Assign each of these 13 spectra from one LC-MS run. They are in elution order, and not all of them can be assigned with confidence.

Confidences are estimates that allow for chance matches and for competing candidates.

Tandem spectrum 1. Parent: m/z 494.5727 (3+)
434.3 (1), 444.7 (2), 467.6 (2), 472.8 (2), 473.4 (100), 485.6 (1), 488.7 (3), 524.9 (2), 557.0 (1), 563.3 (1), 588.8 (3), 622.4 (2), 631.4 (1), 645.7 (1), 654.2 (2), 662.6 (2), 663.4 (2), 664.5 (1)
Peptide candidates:
1. [+229.1629]-QREM[+15.9949]EEQMR | good, 90%
Error: -0.2 ppm
Order not shown by the fragments: Q1-Q7
Peak annotations:
588.8 b7^2
654.2 b8^2
488.7 parent-18^3

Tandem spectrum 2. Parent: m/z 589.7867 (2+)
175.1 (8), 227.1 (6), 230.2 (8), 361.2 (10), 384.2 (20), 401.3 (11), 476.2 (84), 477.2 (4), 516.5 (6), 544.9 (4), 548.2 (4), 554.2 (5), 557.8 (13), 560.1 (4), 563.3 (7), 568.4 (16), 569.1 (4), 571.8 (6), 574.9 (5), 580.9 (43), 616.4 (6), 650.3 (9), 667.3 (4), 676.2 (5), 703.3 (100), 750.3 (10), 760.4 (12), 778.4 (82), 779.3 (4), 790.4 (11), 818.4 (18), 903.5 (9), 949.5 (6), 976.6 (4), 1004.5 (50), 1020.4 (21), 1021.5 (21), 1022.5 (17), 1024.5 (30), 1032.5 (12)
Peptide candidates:
1. [+229.1629]-MDSSQPER | firm, 99%
Error: -1.0 ppm
Order not shown by the fragments: P6-E7
Peak annotations:
175.1 y1
401.3 y3
616.4 y5
703.3 y6
818.4 y7
361.2 b1
476.2 b2
563.3 b3
650.3 b4
778.4 b5
1004.5 b7
384.2 y3-17
760.4 b5-18
580.9 parent-18^2
477.2 b2 iso1
779.3 b5 iso1

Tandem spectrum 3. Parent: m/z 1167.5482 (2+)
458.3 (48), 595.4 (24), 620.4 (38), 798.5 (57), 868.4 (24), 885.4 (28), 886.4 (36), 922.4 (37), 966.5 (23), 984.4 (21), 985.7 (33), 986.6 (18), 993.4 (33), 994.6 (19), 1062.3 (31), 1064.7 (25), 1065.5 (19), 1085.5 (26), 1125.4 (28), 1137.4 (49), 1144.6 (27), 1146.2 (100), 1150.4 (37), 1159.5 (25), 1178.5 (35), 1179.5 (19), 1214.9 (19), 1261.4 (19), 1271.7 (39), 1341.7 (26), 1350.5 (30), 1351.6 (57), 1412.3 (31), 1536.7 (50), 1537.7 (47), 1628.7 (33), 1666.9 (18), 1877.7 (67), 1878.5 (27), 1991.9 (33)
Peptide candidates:
1. [+229.1629]-NNPNESVTANAATNSPSC[+57.0215]TR | firm, 99%
Error: -2.2 ppm
Order not shown by the fragments: N1-N2, P3-E5, N10-A11, T13-S15, P16-R20
Peak annotations:
620.4 y5
922.4 y8
993.4 y9
1178.5 y11
1350.5 y13
1536.7 y15
458.3 b2
798.5 b5
885.4 b6
984.4 b7
1085.5 b8
1341.7 b11
868.4 b6-17
966.5 b7-18
994.6 y9 iso1
1179.5 y11 iso1
1537.7 y15 iso1

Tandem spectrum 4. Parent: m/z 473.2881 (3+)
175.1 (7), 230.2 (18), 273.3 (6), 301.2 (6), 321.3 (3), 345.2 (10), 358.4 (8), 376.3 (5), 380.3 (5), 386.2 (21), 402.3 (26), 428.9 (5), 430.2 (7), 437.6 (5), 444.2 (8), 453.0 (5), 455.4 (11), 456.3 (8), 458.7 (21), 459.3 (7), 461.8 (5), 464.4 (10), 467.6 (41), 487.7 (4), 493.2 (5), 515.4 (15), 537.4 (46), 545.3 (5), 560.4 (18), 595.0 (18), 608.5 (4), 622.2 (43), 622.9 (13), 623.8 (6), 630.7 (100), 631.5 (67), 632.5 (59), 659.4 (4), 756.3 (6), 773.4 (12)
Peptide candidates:
1. [+229.1629]-DVTNGGIK[+229.1629]R | firm, 99%
Error: -2.1 ppm
Order not shown by the fragments: I7-K8
Peak annotations:
175.1 y1
380.3 y5^2
437.6 y6^2
487.7 y7^2
537.4 y8^2
345.2 b1
444.2 b2
545.3 b3
659.4 b4
773.4 b6
622.2 b8^2
515.4 y2-17
321.3 b4-18^2
756.3 b6-17
467.6 parent-18^3

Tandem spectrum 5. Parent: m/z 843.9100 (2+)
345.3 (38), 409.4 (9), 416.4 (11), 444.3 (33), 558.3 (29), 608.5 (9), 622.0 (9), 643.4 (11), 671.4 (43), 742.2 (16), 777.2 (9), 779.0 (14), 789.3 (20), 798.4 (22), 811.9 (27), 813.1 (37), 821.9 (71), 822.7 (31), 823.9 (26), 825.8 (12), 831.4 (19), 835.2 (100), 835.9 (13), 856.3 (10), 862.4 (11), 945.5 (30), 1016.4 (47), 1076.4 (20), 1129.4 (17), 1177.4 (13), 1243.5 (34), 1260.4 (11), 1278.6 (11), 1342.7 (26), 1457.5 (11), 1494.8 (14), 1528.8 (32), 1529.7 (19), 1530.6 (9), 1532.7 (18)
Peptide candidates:
1. [+229.1629]-DVNIC[+57.0215]NMTTSFR | firm, 99%
Error: -0.8 ppm
Order not shown by the fragments: S10-R12
Peak annotations:
409.4 y3
742.2 y6
856.3 y7
1016.4 y8
1129.4 y9
1243.5 y10
1342.7 y11
345.3 b1
444.3 b2
558.3 b3
671.4 b4
831.4 b5
945.5 b6
1076.4 b7
1278.6 b9
1494.8 b11-18
416.4 a2
643.4 a4
835.2 parent-18^2

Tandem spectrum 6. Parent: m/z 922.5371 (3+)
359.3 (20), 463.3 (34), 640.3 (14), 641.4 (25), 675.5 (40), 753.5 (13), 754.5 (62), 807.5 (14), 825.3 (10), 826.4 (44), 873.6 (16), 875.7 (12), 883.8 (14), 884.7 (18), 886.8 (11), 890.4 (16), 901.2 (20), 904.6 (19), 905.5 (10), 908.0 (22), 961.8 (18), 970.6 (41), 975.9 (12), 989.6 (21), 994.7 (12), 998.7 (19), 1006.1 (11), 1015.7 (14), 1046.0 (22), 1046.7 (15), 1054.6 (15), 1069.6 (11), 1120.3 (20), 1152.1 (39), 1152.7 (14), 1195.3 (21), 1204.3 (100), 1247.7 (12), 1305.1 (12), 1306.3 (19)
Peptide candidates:
1. [+229.1629]-EPAPLPSRPQVPTPAPLLPDSK[+229.1629] | good, 90%
Error: +0.1 ppm
Order not shown by the fragments: P2-A3, P4-P14, P16-L17, P19-D20, S21-K22
Peak annotations:
463.3 y2
675.5 y4
998.7 y7
1069.6 y8
1120.3 y19^2
1204.3 y21^2
359.3 b1
884.7 b15^2
989.6 b17^2
1152.1 b20^2
875.7 b15-18^2

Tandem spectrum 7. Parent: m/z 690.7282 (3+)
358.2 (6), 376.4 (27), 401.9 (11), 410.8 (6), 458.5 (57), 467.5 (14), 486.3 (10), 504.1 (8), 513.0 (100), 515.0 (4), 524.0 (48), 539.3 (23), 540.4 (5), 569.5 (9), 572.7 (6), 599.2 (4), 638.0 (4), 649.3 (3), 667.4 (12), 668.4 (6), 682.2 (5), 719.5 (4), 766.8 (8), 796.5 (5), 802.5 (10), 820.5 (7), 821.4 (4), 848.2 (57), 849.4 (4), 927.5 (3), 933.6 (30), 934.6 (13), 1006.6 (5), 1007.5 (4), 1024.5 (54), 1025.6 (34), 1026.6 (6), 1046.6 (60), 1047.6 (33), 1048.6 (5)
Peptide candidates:
1. [+229.1629]-FQTITILPMEQYK[+229.1629] | firm, 99%
Error: -0.4 ppm
Order not shown by the fragments: F1-I4
Peak annotations:
376.4 y1
539.3 y2
667.4 y3
796.5 y4
927.5 y5
1024.5 y6
513.0 y6^2
569.5 y7^2
719.5 b4
820.5 b5
933.6 b6
467.5 b6^2
1046.6 b7
524.0 b7^2
638.0 b9^2
766.8 b11^2
848.2 b12^2
358.2 y1-18
649.3 y3-18
1006.6 y6-18
802.5 b5-18
458.5 b6-18^2
515.0 b7-18^2
540.4 y2 iso1
668.4 y3 iso1
821.4 b5 iso1
934.6 b6 iso1
1025.6 y6 iso1
1047.6 b7 iso1

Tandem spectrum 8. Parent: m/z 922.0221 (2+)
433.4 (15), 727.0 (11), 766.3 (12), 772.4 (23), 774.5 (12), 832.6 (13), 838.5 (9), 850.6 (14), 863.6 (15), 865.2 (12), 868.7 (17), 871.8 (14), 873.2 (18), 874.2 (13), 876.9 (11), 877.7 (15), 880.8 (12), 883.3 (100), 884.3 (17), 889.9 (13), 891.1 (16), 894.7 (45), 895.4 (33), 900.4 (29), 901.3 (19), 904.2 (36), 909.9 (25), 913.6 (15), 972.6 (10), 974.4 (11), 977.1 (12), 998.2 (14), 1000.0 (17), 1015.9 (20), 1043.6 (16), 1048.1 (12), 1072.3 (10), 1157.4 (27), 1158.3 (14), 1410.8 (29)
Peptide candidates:
1. [+229.1629]-FYGNSLSALLDGK[+229.1629] | good, 90%
Error: +0.2 ppm
Order not shown by the fragments: F1-A8, L9-D11, G12-K13
Peak annotations:
433.4 y2
774.5 y5
1410.8 b11

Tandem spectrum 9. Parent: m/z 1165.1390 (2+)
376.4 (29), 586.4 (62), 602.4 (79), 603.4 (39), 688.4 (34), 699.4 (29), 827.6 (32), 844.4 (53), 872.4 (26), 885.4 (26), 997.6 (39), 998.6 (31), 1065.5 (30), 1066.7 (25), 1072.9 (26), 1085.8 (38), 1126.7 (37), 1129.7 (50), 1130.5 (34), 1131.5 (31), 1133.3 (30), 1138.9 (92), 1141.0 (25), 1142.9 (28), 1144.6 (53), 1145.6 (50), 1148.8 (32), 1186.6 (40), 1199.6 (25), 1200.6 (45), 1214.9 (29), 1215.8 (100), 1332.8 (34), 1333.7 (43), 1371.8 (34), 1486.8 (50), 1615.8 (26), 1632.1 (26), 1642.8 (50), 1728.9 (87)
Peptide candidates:
1. [+229.1629]-LQDLAGGIFPEDEIPEK[+229.1629] | firm, 99%
Error: +0.7 ppm
Order not shown by the fragments: L1-D3, A5-G6, G7-I8, P10-D12, E13-I14, P15-E16
Peak annotations:
376.4 y1
602.4 y3
844.4 y5
1332.8 y9
872.4 y14^2
586.4 b3
699.4 b4
827.6 b6
997.6 b8
1144.6 b9
603.4 y3 iso1
998.6 b8 iso1

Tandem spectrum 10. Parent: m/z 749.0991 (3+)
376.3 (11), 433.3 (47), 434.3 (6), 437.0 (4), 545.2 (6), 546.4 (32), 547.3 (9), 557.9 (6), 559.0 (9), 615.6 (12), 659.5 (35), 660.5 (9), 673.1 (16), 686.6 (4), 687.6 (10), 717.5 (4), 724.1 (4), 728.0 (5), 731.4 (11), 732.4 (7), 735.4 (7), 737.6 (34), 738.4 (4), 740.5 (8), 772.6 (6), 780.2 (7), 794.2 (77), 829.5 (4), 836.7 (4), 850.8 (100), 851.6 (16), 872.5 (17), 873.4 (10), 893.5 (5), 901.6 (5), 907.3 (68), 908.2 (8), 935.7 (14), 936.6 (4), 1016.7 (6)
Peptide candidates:
1. [+229.1629]-C[+57.0215]VVFHPFLDEILIGK[+229.1629] | firm, 99%
Error: +0.4 ppm
Order not shown by the fragments: C1-V3, P6-F7
Peak annotations:
376.3 y1
433.3 y2
546.4 y3
659.5 y4
772.6 y5
901.6 y6
1016.7 y7
687.6 y10^2
829.5 y12^2
735.4 b4
872.5 b5
559.0 b7^2
615.6 b8^2
673.1 b9^2
737.6 b10^2
794.2 b11^2
850.8 b12^2
907.3 b13^2
935.7 b14^2
717.5 b4-18
434.3 y2 iso1
547.3 y3 iso1
660.5 y4 iso1
873.4 b5 iso1

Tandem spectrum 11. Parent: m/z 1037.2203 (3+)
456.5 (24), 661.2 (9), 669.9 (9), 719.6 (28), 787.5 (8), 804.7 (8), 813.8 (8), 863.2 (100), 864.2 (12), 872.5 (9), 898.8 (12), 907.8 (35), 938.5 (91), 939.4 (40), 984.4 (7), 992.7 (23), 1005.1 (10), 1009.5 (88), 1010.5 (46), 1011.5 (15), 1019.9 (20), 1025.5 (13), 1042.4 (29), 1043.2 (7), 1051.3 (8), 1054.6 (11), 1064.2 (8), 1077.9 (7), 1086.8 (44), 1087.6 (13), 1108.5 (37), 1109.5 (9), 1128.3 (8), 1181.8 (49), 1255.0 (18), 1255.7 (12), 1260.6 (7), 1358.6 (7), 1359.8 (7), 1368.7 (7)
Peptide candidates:
1. [+229.1629]-LIPFSPAVNTSVSTVASTVAPM[+15.9949]YAGDLR | good, 90%
Error: +0.7 ppm
Order not shown by the fragments: L1-I2, P3-S5, P6-V8, N9-V15, S17-T18, P21-R28
Peak annotations:
938.5 y8
1009.5 y9
1108.5 y10
456.5 b2
787.5 b5
1054.6 b8
872.5 b15^2
907.8 b16^2
1051.3 b19^2
1086.8 b20^2
863.2 b15-18^2
898.8 b16-18^2
992.7 b18-18^2
939.4 y8 iso1
1010.5 y9 iso1
1109.5 y10 iso1

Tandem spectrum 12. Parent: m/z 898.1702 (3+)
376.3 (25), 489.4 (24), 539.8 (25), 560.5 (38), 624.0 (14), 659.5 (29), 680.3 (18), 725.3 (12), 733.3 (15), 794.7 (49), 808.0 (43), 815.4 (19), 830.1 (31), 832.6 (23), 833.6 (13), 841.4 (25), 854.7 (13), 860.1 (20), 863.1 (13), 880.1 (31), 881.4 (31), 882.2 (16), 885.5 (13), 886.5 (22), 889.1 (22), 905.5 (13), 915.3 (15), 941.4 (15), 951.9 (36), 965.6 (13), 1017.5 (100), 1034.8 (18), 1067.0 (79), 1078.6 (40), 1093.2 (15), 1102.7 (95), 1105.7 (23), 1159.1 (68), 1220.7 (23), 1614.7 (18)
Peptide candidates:
1. [+229.1629]-VAEEHLGIPALLDAEDMVALK[+229.1629] | firm, 99%
Error: -1.3 ppm
Order not shown by the fragments: V1-G7, P9-A10
Peak annotations:
376.3 y1
489.4 y2
560.5 y3
659.5 y4
905.5 y6
1034.8 y7
1105.7 y8
1220.7 y9
1614.7 y13
808.0 y13^2
965.6 b7
1078.6 b8
539.8 b8^2
624.0 b10^2
680.3 b11^2
794.7 b13^2
830.1 b14^2
951.9 b16^2
1017.5 b17^2
1067.0 b18^2
1102.7 b19^2
1159.1 b20^2
885.5 b15-18^2

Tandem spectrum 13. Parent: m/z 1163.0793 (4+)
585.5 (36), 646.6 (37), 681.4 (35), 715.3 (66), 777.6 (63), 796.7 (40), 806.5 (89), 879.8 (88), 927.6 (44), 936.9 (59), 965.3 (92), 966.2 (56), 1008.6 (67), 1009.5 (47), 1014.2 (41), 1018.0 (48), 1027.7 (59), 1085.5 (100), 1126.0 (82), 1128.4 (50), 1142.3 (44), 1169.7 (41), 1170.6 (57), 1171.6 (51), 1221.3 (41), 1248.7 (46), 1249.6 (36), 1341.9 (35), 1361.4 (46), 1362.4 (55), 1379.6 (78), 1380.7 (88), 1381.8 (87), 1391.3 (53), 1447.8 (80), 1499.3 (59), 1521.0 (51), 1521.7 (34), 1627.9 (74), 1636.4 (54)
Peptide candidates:
1. [+229.1629]-LQEDPPVGVSGAPSENNIM[+15.9949]QWNAVIFGPEGTPFEDGTFK[+229.1629] | tentative, 60%
Peak annotations:
681.4 y4
796.7 y5
1169.7 y8
585.5 y8^2
715.3 b4
1008.6 b7
1379.6 b12
1009.5 b7 iso1

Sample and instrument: Sample organism: Homo sapiens. Sample details: fraction: 5. Digestion protease: trypsin. Mass spectrometer Orbitrap Fusion Lumos, fragmentation CID. Fragment masses are of low resolution, good to about 0.5 m/z.